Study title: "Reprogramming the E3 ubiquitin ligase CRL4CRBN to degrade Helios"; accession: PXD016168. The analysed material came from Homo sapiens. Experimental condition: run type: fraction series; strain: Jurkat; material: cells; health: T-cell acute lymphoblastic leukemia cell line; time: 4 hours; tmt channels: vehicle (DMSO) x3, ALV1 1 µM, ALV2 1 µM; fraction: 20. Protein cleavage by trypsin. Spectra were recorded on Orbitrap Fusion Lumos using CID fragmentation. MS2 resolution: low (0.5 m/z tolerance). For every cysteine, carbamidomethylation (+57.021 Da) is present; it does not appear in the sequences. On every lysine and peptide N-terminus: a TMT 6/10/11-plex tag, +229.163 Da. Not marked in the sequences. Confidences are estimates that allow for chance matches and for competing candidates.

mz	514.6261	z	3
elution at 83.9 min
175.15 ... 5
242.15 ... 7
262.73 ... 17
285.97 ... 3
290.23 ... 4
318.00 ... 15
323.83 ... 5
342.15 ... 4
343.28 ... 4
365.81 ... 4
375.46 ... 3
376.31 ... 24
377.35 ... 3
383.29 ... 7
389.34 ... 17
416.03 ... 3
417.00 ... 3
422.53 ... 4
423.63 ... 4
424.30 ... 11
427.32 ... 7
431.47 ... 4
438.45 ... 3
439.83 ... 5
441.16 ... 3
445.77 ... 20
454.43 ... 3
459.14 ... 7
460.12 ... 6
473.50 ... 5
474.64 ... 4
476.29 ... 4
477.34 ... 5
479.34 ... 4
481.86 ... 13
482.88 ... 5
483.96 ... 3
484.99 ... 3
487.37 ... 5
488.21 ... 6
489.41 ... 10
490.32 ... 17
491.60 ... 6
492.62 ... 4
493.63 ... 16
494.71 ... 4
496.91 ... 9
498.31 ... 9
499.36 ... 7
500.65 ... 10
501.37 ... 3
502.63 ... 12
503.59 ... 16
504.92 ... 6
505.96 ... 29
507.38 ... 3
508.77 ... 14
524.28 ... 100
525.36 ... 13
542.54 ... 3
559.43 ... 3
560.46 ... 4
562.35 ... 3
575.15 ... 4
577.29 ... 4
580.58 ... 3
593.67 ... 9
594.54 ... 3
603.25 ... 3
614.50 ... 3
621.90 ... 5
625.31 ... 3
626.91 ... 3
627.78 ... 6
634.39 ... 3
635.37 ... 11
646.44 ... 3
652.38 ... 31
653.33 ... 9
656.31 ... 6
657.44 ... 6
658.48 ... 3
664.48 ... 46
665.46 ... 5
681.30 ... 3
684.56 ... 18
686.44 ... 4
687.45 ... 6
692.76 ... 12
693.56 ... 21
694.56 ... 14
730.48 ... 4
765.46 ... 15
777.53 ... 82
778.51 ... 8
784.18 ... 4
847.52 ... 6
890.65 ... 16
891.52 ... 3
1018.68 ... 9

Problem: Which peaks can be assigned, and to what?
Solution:
  175.15 y1 +R
  290.23 y2 +D
  427.32 y3 +H
  524.28 y4 +P
  262.73 y4²⁺
  652.38 y5 +Q
  765.46 y6 +L
  383.29 y6²⁺
  439.83 y7²⁺ +L
  664.48 b4
  777.53 b5 +L
  389.34 b5²⁺
  890.65 b6 +L
  445.77 b6²⁺
  1018.68 b7 +Q
  626.91 b9²⁺ +PH
  684.56 b10²⁺ +D
  635.37 y5-NH3
  646.44 b4-H2O
  508.77 precursor-H2O³⁺
  525.36 y4 13C
  653.33 y5 13C
  665.46 b4 13C
  778.51 b5 13C
  891.52 b6 13C

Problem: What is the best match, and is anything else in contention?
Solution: VYTALLQPHDR, probability 0.99